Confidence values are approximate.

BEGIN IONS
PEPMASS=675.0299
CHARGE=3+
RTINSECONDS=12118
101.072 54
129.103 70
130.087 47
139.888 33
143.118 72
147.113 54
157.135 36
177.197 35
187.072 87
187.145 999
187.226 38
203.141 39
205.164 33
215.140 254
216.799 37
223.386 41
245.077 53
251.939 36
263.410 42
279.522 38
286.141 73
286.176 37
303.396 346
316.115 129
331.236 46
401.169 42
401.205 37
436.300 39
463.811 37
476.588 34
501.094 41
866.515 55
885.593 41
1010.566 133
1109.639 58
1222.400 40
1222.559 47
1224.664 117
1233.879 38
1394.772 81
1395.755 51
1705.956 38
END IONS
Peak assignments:
147.113,y1 +K
331.236,y3 +LA
866.515,y8
1010.566,y10 +GS
1109.639,y11 +V
1224.664,y12 +D
1394.772,y14 +GI
215.140,b2 +TL
286.176,b3 +A
401.205,b4 +D
129.103,y1-18
130.087,y1-17
187.145,a2
187.072,internal-AD
245.077,internal-DE
286.141,internal-EVG
316.115,internal-ADE
401.169,internal-DEVG
Plausible peptides:
1. TLADEVGIDVGSHIAVDLAK (almost certain, 99%)
Elemental formula: C88H147N23O31 | Monoisotopic mass: 2022.0633 Da | Mass error: +2.2 ppm | Explained intensity: 65% | Bonds covered: 10 of 19 | Measured neutral mass: 2022.068 Da | Termini: one end was not made by the enzyme

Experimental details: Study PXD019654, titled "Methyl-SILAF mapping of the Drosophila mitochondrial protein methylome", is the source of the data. Biological source: Drosophila melanogaster. Proteins were proteolysed with trypsin. The fragmentation method was HCD.